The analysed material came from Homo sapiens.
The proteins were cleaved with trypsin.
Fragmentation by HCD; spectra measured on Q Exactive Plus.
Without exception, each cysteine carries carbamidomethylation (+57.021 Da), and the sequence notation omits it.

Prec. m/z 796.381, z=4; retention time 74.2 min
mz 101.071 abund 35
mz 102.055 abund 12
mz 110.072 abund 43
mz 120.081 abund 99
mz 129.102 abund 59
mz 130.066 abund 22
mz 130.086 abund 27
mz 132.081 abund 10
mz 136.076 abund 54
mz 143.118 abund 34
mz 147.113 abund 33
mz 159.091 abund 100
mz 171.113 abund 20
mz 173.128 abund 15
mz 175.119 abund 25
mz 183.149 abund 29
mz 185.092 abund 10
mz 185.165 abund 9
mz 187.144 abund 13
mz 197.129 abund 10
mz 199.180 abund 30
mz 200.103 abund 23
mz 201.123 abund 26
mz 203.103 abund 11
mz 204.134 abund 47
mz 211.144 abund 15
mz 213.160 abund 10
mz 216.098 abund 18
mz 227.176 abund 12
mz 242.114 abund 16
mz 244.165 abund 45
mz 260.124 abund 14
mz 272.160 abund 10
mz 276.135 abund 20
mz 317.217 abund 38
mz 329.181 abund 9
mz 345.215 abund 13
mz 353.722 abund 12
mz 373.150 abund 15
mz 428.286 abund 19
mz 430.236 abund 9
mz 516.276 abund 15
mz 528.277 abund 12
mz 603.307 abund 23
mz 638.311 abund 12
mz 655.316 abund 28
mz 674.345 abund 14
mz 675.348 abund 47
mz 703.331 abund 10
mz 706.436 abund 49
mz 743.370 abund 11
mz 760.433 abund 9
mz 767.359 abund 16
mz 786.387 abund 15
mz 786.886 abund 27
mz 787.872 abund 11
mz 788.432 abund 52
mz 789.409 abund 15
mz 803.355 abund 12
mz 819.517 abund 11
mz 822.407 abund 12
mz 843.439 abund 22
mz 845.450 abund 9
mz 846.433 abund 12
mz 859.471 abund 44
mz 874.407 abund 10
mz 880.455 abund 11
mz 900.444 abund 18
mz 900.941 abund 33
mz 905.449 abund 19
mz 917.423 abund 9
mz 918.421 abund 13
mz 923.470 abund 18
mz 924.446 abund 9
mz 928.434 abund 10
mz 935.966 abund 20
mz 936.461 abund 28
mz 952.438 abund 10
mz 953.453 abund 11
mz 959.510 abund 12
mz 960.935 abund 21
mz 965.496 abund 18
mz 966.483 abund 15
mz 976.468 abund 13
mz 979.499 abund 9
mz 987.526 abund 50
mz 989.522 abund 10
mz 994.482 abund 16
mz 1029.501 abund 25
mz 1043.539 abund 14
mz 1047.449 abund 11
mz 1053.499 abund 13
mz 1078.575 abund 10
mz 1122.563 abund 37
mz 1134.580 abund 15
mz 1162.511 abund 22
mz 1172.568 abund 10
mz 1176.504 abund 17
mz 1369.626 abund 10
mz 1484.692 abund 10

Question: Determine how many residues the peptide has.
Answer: Residues: 28.

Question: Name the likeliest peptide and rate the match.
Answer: RIEEFLAQFQSLDAETKEEEDASGSQPK
Probability: 0.99
Other contenders: n/a

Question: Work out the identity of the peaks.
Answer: 101.07: Imm-Q | 102.06: Imm-E | 120.08: Imm-F | 129.10: y1-H2O | 130.09: y1-NH3 | 147.11: y1 | 216.10: internal ASG | 244.17: y2 | 329.18: internal QSL | 430.24: b7 2+ | 516.28: y5 | 528.28: b4 | 603.31: y6 | 674.35: y7 | 675.35: b5 | 703.33: y13 2+ | 760.43: a6 | 788.43: b6 | 789.41: b13 2+ | 803.36: y15 2+ | 859.47: b7 | 917.42: y17 2+ | 918.42: y9 | 952.44: y18-NH3 2+ | 960.94: y18 2+ | 987.53: b8 | 1047.45: y10 | 1134.58: b9 | 1162.51: y21 2+ | 1176.50: y11

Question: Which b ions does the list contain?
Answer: b4, b5, b6, b7, b8, b9 and b13.

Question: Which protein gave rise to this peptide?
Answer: Isoform 2 of Origin recognition complex subunit 3 (ORC3, Q9UBD5-2), residues 493 to 520.